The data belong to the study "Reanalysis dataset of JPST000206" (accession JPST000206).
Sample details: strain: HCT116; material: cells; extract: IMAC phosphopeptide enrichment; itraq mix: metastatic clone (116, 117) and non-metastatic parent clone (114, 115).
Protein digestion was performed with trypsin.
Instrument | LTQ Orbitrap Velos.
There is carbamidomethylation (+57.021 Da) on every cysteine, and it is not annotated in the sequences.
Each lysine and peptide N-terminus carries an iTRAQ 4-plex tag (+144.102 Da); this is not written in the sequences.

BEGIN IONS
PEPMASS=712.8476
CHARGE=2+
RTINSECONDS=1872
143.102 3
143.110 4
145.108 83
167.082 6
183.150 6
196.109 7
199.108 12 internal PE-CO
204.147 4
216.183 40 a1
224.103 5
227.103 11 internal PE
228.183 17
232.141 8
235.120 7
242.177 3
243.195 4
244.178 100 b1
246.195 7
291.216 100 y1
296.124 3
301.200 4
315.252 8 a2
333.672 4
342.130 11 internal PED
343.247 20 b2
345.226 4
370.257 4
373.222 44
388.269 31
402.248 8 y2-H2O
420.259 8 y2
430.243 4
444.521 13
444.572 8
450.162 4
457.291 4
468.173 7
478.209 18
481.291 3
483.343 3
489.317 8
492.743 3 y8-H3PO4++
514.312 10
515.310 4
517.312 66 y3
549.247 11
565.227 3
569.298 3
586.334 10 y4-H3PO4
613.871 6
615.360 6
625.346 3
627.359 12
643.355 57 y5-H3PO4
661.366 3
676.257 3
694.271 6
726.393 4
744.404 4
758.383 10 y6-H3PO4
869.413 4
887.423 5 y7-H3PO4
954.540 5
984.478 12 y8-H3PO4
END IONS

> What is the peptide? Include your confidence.
VVPEDGS[+79.9663]PEK (confident)

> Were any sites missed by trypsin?
Zero.